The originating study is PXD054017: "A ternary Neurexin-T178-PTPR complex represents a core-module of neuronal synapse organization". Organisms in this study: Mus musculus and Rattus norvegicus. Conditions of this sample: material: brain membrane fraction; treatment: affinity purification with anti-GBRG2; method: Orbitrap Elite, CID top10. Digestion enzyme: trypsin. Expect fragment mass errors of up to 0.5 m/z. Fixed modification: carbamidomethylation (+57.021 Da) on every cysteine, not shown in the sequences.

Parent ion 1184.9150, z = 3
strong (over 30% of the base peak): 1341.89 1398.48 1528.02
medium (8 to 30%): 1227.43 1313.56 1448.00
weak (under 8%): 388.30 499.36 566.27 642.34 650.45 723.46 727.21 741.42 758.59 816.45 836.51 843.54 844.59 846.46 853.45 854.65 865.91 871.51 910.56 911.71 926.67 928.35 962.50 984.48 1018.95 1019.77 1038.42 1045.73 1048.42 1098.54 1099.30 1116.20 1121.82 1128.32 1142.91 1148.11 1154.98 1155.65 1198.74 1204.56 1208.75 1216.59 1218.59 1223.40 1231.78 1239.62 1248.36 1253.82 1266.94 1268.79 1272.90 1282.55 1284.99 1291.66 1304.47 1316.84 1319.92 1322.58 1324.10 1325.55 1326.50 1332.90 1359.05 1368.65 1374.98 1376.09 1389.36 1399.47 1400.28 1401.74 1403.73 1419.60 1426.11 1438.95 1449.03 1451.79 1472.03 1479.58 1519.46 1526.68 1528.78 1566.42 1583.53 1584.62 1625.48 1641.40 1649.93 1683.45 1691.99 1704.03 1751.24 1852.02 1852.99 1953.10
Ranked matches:
* GITNLCVIGGDGSLTGADTFRSEWSDLLNDLQK	99%
Mods: only the fixed ones
Calculated mass: 3551.7202 Da
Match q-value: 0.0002
Order not shown by the fragments: G1-I2, G12-L14, T15-D18, T19-E23, W24-D26, L27-Q32
Assignments: 741.42 [b7-NH3], 843.54 [y7], 844.59 [y7 M+1], 853.45 [b8-H2O], 871.51 [b8], 928.35 [b9], 1098.54 [y19^2], 1128.32 [y31^3], 1227.43 [y22^2], 1231.78 [y10], 1284.99 [y23^2], 1313.56 [y24^2], 1341.89 [y25^2], 1389.36 [y26-H2O^2], 1398.48 [y26^2], 1448.00 [y27^2], 1528.02 [y28^2], 1584.62 [y29^2], 1641.40 [y30^2], 1704.03 [b32^2], 1852.02 [y15], 1852.99 [y15 M+1]